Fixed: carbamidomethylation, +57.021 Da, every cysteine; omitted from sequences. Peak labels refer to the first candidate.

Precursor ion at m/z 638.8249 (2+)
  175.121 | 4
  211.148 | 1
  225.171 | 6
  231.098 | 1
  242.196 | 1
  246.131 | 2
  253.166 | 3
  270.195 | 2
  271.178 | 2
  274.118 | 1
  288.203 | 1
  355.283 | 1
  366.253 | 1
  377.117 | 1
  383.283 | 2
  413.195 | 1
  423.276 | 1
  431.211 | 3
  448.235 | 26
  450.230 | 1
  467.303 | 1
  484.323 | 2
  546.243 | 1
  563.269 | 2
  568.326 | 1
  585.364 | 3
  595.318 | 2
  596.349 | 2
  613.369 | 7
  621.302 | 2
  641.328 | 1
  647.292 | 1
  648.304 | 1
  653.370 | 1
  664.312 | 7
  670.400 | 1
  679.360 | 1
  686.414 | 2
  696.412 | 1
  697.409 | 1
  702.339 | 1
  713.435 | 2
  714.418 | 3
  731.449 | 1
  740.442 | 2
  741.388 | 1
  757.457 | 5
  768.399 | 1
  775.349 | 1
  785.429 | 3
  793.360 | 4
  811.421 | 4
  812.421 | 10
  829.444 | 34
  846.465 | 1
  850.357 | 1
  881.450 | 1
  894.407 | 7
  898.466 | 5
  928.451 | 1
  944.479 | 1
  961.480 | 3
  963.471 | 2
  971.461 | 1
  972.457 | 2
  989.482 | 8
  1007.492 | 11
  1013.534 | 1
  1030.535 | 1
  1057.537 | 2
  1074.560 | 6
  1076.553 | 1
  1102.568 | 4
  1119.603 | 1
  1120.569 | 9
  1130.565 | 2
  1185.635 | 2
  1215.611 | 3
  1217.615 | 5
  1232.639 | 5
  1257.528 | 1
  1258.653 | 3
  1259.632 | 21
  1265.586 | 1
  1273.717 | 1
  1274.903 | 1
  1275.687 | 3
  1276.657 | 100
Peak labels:
y1: 175.12
y2: 288.20
y3: 448.24
y4: 563.27
y5: 664.31
y6: 793.36
y7: 894.41
y8: 1007.49
y9: 1120.57
b2: 270.20
b3: 383.28
b4: 484.32
b5: 613.37
b6: 714.42
b7: 829.44
b8: 989.48
b9: 1102.57
y2-17: 271.18
y3-17: 431.21
y4-17: 546.24
y5-17: 647.29
y6-18: 775.35
b2-17: 253.17
b3-17: 366.25
b4-17: 467.30
b5-17: 596.35
b6-18: 696.41
b6-17: 697.41
b7-18: 811.42
b7-17: 812.42
b8-18: 971.46
b8-17: 972.46
a2: 242.20
a3: 355.28
a8: 961.48
a9: 1074.56
TE internal: 231.10
TDC internal: 377.12
Peptide: RLLTETDCLR, probability 99%
Modified residues: only the fixed ones
Molecular formula: C52H93N17O18S
Precursor error: -19.8 ppm
Explained intensity: 46%
Cleavages seen: 9 of 9
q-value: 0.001
Source protein: 3-hydroxyanthranilate 3,4-dioxygenase (HAAO, A0A671V7P0)
Protein positions: 111-120
Species: Sparus aurata
Order not fixed by the main ion series: none

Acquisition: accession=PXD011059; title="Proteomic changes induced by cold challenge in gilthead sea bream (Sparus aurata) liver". Sample species: Sparus aurata. Liver lysed in urea/thiourea/CHAPS buffer with TissueLyser; filter-aided sample preparation (reduction, alkylation, trypsin); nanoLC (NanoAcquity) coupled to Q-TOF Ultima MS/MS; Sequest-HT in Proteome Discoverer; label-free quantification. Sample details: material: liver (pool of three fish); time: t1 (end of 4-week cooling to 11 °C); medium: experimental feed formulation; setting: recirculating aquaculture system tanks; extract: urea/thiourea/CHAPS protein extract, filter-aided tryptic digest. Digestion: trypsin. The instrument was Q-Tof Ultima.